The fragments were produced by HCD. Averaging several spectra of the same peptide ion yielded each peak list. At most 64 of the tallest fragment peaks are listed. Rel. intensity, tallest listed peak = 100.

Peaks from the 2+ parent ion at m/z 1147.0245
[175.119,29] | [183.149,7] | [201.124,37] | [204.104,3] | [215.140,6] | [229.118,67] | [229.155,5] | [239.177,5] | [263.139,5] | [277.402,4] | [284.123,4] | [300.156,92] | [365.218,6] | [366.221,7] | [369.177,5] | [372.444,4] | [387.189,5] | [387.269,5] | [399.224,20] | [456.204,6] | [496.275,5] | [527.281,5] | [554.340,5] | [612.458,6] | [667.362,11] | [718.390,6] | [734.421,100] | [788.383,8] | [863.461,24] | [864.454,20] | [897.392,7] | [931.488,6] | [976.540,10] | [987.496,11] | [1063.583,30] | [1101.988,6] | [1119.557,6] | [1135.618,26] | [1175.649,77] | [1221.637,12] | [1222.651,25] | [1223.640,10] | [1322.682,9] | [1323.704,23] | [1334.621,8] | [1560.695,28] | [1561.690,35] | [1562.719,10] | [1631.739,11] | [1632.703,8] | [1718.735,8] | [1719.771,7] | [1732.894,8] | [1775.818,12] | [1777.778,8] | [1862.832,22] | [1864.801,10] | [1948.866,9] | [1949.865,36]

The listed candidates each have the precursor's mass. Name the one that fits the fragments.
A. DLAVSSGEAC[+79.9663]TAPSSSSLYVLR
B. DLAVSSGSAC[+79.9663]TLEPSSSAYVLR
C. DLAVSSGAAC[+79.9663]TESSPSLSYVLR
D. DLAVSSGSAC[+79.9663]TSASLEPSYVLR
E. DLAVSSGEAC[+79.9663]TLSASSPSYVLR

D

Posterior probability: 0.99
Fragment ions:
ion	m/z
y1+	175.119
a2+	201.124
b2+	229.118
internal-YV	263.139
b3+	300.156
y3+	387.269
b4+	399.224
y6+	734.421
b9+	788.383
y7+	863.461
y7+ M+1	864.454
y8+	976.540
y9+	1063.583
y11+	1221.637
y12+	1322.682